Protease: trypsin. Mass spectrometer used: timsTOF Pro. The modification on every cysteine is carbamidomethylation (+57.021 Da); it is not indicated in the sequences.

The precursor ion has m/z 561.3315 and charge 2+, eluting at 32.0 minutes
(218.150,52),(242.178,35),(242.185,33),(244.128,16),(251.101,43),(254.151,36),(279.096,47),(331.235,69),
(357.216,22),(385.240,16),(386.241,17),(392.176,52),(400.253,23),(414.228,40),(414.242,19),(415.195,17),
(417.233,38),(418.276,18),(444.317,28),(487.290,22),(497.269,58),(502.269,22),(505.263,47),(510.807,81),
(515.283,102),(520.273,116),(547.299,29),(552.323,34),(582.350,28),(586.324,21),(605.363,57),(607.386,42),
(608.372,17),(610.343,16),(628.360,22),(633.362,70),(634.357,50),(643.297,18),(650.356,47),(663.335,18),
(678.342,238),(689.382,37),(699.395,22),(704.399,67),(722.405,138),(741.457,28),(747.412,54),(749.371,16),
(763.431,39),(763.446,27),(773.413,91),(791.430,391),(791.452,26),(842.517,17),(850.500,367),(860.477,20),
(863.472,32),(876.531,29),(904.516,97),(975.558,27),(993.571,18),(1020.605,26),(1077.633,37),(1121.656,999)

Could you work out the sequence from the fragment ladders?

Converting the precursor at m/z 561.3315 (2+) to neutral mass gives 1120.648 Da.

y ions, from the C-terminus, starting at water plus a proton (19.018):
y2 218.150: +199.132 = a gap that fits A + K (order open)
y3 331.235: +113.085 = L/I
y4 444.317: +113.082 = L/I
y5 607.386: +163.069 = Y
y6 722.405: +115.019 = D
y7 850.500: +128.095 = K
y9 1020.605: +170.105 = a gap that fits A + V, or G + L/I (order open)
The gap from the last y ion to the whole peptide (MH+) is 101.05, which corresponds to T

Here is the b series, read from the N-terminus and starting from a proton (1.007):
b? 400.253: +399.246 = a gap of unknown composition
b? 515.283: +115.030 = D
b? 678.342: +163.059 = Y
b? 791.430: +113.088 = L/I
b? 904.516: +113.086 = L/I
b? 975.558: +71.042 = A
From the end of the b ladder to the whole peptide (MH+, less water): 128.09 = K

That gives T[170.105]KDYLLAK; these steps do not settle the rest. Each L may be isoleucine.

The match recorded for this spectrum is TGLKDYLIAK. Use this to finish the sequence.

The gap of 170.105 is GL, calculated 170.106.
The peptide's calculated mass is 1120.649 Da.

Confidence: very high
Fragment assignments:
218.150 y2
242.185 int LK
244.128 int KD
251.101 int DY-CO
254.151 b3-H2O
279.096 int DY
331.235 y3
357.216 int LKD
400.253 b4
444.317 y4
487.290 a5
497.269 b5-H2O
505.263 int DYLI
510.807 y9(2+)
515.283 b5
520.273 int LKDY
552.323 p-H2O(2+)
607.386 y5
678.342 b6
704.399 y6-H2O
722.405 y6
763.431 a7
773.413 b7-H2O
791.430 b7
850.500 y7
904.516 b8
975.558 b9
1020.605 y9
1121.656 p